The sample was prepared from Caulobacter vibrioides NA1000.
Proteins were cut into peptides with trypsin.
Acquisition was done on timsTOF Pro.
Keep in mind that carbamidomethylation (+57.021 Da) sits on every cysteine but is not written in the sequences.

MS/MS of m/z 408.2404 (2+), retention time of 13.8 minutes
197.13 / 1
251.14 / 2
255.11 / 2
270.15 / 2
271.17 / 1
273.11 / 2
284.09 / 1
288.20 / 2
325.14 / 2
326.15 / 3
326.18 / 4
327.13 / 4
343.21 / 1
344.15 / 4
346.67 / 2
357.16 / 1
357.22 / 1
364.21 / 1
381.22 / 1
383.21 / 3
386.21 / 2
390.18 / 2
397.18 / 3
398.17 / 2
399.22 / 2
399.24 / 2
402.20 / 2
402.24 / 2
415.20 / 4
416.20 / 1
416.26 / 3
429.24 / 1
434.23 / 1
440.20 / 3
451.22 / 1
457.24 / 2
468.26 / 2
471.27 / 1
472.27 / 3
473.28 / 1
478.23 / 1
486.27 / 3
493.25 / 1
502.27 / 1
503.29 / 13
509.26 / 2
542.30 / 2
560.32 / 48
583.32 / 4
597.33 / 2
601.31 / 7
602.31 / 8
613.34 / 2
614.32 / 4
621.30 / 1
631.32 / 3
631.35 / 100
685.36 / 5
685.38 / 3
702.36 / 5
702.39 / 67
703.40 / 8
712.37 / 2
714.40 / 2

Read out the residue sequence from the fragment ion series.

The uncharged mass of the precursor at m/z 408.2404 (2+) is 814.466 Da.

For the y series, read from the C-terminus and start from water plus a proton (19.018):
y ion 416.26: +397.24 = a stretch that the mass alone does not identify
y ion 503.29: +87.03 = S
y ion 560.32: +57.03 = G
y ion 631.35: +71.03 = A
y ion 702.39: +71.04 = A
How far from the last y ion to MH+? 113.08 = L/I

These steps get as far as LAAGS[397.24], leaving the gaps open. L is written for L/I.

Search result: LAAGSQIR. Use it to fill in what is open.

QIR weighs 397.244, for the gap of 397.24.
Total: 814.466 Da calculated, 814.466 Da from the precursor.

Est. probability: 99%
Peak identities: 416.26: y3+, 503.29: y4+, 560.32: y5+, 631.35: y6+, 702.39: y7+, 271.17: y2-NH3+, 486.27: y4-NH3+, 542.30: y5-H2O+, 613.34: y6-H2O+, 614.32: y6-NH3+, 685.36: y7-NH3+, 399.24: parent-H2O++